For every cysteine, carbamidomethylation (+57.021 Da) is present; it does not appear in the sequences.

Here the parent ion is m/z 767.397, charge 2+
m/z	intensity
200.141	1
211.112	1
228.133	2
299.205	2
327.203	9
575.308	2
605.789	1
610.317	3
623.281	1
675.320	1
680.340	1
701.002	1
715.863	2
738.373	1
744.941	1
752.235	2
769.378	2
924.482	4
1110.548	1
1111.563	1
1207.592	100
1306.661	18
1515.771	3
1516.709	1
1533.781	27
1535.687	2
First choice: NLVPGESVYGEK(+86.04)R
P(correct): 0.90
Modifications: hydroxyisobutyrylation on K12 | Elemental formula: C67H108N18O23 | Theoretical neutral mass: 1532.7835 Da | Explained intensity: 90% | Bond coverage: 7 of 12 | From protein: rRNA 2'-O-methyltransferase fibrillarin (Fbl, P35550) | Residues: 116-128 | Taxon: Mus musculus | Order not shown by the fragments: N1-L2, G5-E6, S7-V8, G10-K12
Marked peaks:
200.14,a2
228.13,b2
299.21,a3
327.20,b3
575.31,y4
610.32,b6
680.34,b12++
738.37,y5
924.48,y7
1110.55,y9
1207.59,y10
1306.66,y11
1533.78,precursor

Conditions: This sample is of Mus musculus origin. Sample details: material: kidney. Protease for the digest: trypsin. Data were collected on timsTOF Pro. Fragment peaks have been charge-reduced to 1+ wherever their charge could be determined.